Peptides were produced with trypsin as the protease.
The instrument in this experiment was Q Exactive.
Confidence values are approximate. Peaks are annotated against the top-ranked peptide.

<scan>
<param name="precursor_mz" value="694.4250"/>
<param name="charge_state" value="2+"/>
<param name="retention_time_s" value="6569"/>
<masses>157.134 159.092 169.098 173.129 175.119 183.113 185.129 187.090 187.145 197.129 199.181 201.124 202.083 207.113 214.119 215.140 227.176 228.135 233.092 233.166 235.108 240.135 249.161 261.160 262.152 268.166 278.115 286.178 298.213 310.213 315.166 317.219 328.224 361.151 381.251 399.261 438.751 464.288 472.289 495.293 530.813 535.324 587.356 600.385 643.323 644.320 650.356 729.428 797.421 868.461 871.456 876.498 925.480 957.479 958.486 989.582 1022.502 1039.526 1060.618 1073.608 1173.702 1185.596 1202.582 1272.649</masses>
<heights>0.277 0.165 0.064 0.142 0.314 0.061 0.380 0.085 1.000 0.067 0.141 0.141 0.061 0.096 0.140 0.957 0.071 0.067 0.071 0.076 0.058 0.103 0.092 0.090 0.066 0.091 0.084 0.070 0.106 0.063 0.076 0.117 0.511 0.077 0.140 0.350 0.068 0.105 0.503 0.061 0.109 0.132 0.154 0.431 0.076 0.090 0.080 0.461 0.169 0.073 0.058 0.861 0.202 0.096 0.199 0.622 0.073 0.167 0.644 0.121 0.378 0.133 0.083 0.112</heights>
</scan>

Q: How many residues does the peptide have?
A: A total of 12 residues.

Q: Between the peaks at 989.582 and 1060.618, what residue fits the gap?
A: With a residue mass of 71.037, alanine (A) matches the gap of 71.036.

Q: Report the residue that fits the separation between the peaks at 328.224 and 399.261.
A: Subtraction gives 71.037, which matches the residue mass of alanine (A) (71.037).

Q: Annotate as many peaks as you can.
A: 175.119 y1 +R | 472.289 y4 +PSL | 600.385 y5 +K | 729.428 y6 +E | 876.498 y7 +F | 438.751 y7 2+ | 989.582 y8 +L | 495.293 y8 2+ | 1060.618 y9 +A | 530.813 y9 2+ | 1173.702 y10 +L | 587.356 y10 2+ | 215.140 b2 +TL | 328.224 b3 +L | 399.261 b4 +A | 197.129 b2-H2O | 310.213 b3-H2O | 381.251 b4-H2O | 187.145 a2 | 157.134 int LA-CO | 173.129 int SL-CO | 183.113 int SL-H2O | 185.129 int LA | 199.181 int LL-CO | 201.124 int SL | 227.176 int LL | 233.166 int LF-CO | 261.160 int LF | 298.213 int LLA

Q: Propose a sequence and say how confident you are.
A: TLLALFEKPSLR
Posterior probability: 99%

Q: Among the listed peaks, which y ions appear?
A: y1, y4, y5, y6, y7, y8, y9 and y10.

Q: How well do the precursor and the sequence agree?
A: theoretical_mz=694.4190; error=+8.6 ppm.